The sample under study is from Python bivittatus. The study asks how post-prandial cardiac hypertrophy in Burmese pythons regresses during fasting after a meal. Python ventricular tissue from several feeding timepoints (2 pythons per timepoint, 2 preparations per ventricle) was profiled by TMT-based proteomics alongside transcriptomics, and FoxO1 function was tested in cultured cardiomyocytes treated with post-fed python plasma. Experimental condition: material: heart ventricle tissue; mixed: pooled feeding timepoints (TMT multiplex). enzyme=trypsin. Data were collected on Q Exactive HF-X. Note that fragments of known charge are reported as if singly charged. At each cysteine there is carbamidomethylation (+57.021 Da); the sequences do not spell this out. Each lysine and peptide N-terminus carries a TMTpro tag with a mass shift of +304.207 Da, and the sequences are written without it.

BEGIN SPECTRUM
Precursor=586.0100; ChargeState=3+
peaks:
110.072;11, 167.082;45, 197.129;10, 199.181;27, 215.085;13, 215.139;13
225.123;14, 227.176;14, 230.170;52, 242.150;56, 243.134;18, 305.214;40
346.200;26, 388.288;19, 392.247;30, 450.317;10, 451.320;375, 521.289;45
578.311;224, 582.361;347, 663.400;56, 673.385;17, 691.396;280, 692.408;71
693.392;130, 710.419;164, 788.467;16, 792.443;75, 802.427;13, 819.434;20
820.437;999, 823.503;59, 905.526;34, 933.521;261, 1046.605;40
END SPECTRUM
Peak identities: {"820.44": "b5", "451.32": "y1", "582.36": "y2", "691.40": "b4", "933.52": "b6", "578.31": "b3", "710.42": "y3", "693.39": "y3-NH3", "792.44": "a5", "692.41": "y3-H2O", "823.50": "y4", "242.15": "LQ internal", "663.40": "a4", "521.29": "b2", "1046.61": "b7", "305.21": "whole tag", "905.53": "a6", "392.25": "b1", "199.18": "IL-CO internal", "243.13": "LE internal", "673.39": "b4-H2O", "227.18": "IL internal", "225.12": "LE-H2O internal", "802.43": "b5-H2O", "215.14": "LE-CO internal"}
Top candidate: SEGLEILQMK (0.99)
Mods: only the fixed ones
Chemical formula: C65[13C]14H136N14[15N]4O23S
Calculated monoisotopic mass: 1755.0098 Da
Precursor mass error: -0.9 ppm
From protein: LOW QUALITY PROTEIN: coiled-coil domain-containing protein 141 (CCDC141, A0A9F2N2T5)
Location: 804-813
Neutral mass: 1755.008 Da